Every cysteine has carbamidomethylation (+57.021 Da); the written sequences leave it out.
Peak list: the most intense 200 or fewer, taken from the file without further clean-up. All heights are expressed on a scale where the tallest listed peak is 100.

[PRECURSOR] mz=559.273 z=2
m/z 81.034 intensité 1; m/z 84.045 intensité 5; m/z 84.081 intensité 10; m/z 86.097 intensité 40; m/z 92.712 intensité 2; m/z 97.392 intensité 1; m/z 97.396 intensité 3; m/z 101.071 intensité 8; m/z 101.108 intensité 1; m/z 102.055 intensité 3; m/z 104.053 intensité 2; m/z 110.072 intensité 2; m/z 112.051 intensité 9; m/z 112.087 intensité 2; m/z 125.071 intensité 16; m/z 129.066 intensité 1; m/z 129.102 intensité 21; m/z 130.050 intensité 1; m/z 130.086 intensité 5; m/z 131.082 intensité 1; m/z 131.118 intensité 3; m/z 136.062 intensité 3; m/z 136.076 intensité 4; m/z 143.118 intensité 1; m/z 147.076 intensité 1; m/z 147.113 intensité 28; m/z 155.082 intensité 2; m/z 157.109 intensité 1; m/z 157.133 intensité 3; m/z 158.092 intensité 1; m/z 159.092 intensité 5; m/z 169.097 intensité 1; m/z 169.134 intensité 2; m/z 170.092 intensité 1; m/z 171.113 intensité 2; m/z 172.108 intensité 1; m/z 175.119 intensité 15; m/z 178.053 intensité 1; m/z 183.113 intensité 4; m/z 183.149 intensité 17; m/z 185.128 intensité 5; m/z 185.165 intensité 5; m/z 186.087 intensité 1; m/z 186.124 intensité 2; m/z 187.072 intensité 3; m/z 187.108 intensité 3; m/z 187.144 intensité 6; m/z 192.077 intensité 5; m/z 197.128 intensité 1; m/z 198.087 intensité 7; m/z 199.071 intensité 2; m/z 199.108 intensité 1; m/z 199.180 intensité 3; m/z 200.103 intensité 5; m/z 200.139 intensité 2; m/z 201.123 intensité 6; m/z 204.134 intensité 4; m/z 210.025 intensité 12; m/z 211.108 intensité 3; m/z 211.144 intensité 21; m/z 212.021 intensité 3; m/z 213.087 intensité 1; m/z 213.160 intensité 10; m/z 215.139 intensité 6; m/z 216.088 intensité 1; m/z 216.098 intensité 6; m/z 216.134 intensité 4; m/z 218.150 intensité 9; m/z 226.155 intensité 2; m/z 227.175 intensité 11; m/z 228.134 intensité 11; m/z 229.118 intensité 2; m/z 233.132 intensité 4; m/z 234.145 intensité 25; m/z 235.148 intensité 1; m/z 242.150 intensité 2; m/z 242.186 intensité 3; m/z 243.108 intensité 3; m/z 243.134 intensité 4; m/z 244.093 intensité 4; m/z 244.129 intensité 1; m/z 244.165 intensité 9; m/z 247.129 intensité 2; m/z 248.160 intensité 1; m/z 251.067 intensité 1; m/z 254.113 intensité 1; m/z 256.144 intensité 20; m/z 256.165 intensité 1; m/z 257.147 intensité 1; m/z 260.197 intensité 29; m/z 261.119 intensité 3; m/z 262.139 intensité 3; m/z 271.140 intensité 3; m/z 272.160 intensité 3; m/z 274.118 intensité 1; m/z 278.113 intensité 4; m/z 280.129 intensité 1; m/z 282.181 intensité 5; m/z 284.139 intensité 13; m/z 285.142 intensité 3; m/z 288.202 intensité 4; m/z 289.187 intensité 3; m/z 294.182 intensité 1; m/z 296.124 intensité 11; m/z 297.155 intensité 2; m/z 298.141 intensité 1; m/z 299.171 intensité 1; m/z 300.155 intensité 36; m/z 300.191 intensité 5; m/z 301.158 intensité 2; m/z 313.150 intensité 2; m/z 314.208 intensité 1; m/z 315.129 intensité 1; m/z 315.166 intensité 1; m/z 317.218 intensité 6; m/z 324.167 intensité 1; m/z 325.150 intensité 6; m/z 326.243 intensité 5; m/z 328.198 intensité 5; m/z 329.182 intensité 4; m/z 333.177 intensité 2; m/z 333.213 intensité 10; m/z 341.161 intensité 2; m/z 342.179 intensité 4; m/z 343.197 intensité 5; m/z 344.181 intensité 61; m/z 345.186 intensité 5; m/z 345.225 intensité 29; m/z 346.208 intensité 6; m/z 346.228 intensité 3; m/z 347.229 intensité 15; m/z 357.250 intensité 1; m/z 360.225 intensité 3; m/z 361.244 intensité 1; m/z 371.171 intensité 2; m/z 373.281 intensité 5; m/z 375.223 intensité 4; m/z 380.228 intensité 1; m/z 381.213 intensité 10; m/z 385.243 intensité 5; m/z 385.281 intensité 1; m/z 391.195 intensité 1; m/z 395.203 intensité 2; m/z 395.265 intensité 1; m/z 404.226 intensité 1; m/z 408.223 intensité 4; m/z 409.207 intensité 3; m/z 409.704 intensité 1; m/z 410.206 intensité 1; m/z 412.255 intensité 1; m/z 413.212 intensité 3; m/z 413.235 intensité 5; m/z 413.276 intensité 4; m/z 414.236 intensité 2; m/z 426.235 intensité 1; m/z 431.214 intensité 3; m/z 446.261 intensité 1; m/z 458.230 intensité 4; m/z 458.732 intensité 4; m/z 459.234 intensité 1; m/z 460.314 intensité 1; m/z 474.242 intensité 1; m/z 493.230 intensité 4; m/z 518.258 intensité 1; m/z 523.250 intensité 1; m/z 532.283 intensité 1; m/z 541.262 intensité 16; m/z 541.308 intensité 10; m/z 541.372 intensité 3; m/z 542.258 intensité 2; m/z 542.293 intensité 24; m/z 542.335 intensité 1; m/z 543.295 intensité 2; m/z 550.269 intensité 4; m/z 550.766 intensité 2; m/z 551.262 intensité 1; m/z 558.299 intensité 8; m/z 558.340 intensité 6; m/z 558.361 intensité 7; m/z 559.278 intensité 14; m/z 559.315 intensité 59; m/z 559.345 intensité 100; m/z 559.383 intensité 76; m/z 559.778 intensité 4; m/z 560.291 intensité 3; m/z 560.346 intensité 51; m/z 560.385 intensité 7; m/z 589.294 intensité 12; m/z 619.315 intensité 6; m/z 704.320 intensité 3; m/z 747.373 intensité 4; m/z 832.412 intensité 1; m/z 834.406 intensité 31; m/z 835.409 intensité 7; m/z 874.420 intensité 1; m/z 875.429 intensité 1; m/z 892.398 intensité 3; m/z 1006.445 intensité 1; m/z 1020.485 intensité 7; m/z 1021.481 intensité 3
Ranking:
1. PWSQSQQTR (prob. 0.90)
Chemical formula: C47H72N16O16 | Explained intensity: 11% | Backbone bonds with an ion: 7 of 8 | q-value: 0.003 | Protein: Uncharacterized protein (PLOB_00025181, A0ABN8MRZ6) | Residues: 2-10
Interpreted peaks:
- imm. Q-NH3, 84.045
- imm. Q, 101.071
- imm. R-NH3, 112.087
- y1-H2O, 157.109
- y1-NH3, 158.092
- imm. W, 159.092
- y1, 175.119
- a2, 256.144
- a2 13C, 257.147
- b2, 284.139
- b2 13C, 285.142
- b3, 371.171
- y3, 404.226
- y4, 532.283
- prec-H2O^2, 550.269
- prec-H2O^2 13C, 550.766
- y5, 619.315
- y6, 747.373
- y7, 834.406
- y7 13C, 835.409
- y8, 1020.485
- y8 13C, 1021.481

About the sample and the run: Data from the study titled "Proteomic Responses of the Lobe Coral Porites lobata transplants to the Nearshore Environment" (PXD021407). The specimen is from Porites lobata. Conditions of this sample: material: coral fragment; extract: host S9 post-mitochondrial protein fraction, tryptic digest. Peptides were produced with trypsin as the protease. Spectra were recorded on Q Exactive using HCD fragmentation.